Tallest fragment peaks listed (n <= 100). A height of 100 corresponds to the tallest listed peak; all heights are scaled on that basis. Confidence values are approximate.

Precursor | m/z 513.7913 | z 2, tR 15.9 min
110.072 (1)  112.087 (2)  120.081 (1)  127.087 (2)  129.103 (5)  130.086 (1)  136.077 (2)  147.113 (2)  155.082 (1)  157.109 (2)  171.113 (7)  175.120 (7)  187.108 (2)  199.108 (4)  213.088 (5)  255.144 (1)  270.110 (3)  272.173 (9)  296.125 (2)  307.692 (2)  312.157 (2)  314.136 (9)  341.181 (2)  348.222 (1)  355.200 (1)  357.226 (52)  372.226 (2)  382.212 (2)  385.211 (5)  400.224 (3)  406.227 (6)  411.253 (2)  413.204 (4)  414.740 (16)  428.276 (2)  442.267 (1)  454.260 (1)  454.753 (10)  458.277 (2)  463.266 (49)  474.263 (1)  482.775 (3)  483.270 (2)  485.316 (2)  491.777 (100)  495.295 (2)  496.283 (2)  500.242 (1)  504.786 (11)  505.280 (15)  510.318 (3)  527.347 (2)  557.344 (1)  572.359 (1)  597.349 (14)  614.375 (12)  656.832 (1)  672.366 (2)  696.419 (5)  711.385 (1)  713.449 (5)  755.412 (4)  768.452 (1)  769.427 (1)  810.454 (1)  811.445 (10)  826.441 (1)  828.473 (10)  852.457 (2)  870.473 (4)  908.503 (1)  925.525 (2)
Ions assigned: y(1) +R at 175.12, y(2) +P at 272.17, y(3) +R at 428.28, y(4) +V at 527.35, y(5) +S at 614.38, y(5)^2 at 307.69, y(6) +V at 713.45, y(6)^2 at 357.23, y(7) +D at 828.47, y(7)^2 at 414.74, y(8) +P at 925.53, y(8)^2 at 463.27, b(2) +TP at 199.11, b(3) +D at 314.14, b(4) +V at 413.20, b(5) +S at 500.24, b(7) +VR at 755.41, b(8) +P at 852.46, y(1)-18 at 157.11, y(2)-17 at 255.14, y(4)-17 at 510.32, y(5)-17 at 597.35, y(6)-17 at 696.42, y(6)-18^2 at 348.22, y(7)-18 at 810.45, y(7)-17 at 811.45, y(7)-17^2 at 406.23, y(8)-17 at 908.50, y(8)-18^2 at 454.26, y(8)-17^2 at 454.75, b(3)-18 at 296.13, a(2) at 171.11, a(4) at 385.21, prec-18^2 at 504.79, prec-17^2 at 505.28, internal-VS at 187.11, internal-PD at 213.09, internal-PDV at 312.16, imm(R-17) at 112.09
What it could be:
1. TPDVSVRPR [almost certain]
Modifications: none
Molecular formula: C43H75N15O14
Calculated monoisotopic mass: 1025.5618 Da
Error: +6.1 ppm
Backbone bonds with an ion: 8 of 8
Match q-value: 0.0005
From protein: Menaquinone reductase, iron-sulfur cluster-binding subunit (qrcC, Q72E85)
Location: 141-149
Protein's organism: Nitratidesulfovibrio vulgaris

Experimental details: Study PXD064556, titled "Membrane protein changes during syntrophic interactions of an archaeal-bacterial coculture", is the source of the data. The study covers Nitratidesulfovibrio vulgaris str. Hildenborough and Methanococcus maripaludis S2. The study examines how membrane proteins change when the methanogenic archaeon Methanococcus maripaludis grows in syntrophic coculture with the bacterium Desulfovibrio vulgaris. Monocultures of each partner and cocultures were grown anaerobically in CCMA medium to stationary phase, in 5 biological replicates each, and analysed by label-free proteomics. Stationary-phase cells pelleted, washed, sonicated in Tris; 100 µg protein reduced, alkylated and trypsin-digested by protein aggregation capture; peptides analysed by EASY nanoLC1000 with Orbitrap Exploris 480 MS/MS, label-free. The sample: material: whole cells; medium: CCMA medium, anaerobic, 37 °C; time: stationary phase. Protease for the digest: trypsin. The mass spectrometer used was Orbitrap Exploris 480, with HCD as the fragmentation method.